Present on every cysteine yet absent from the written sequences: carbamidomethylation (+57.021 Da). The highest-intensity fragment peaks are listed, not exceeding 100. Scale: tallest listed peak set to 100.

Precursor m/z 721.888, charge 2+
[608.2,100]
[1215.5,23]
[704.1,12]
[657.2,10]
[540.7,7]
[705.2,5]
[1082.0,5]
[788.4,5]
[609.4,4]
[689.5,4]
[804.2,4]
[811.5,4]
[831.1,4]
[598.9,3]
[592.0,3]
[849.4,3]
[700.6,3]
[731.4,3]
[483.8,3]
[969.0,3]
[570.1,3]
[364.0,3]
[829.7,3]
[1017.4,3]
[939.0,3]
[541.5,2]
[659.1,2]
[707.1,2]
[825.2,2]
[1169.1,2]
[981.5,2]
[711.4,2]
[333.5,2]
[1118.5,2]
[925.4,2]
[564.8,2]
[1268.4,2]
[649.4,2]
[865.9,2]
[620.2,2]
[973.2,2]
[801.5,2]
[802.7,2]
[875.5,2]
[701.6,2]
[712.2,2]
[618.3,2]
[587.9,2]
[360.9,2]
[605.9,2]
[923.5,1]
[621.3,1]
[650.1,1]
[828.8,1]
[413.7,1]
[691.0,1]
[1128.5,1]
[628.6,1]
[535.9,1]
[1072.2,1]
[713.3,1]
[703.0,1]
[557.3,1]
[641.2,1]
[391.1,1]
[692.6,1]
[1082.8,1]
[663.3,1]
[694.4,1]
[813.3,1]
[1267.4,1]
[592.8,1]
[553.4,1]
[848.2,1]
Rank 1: NIPTSQAEQISVR (confidence 99%)
Modifications: none | Explained intensity: 43% | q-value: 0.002 | From protein: Bifunctional protein PyrR (pyrR, A0A2T5IL20) | Organism: Trichococcus patagoniensis | Order taken from the database: N1-I2, S5-A7, E8-R13
Peak labels:
ion	m/z
y6	731.4
y9	1017.4
y10	1118.5
y11	1215.5
y11^2	608.2

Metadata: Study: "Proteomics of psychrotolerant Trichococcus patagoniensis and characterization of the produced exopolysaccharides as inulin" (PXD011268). The biological source of the sample is Trichococcus patagoniensis. Sample conditions: strain: DSM 18806T; material: cells; treatment: growth at 0 °C; extract: French press lysate, in-gel tryptic digest; fraction: gel slice d. The sample was digested using trypsin. For these measurements the instrument was LTQ Orbitrap and fragmentation was done by CID. The fragment scans are low resolution (about ±0.5 m/z).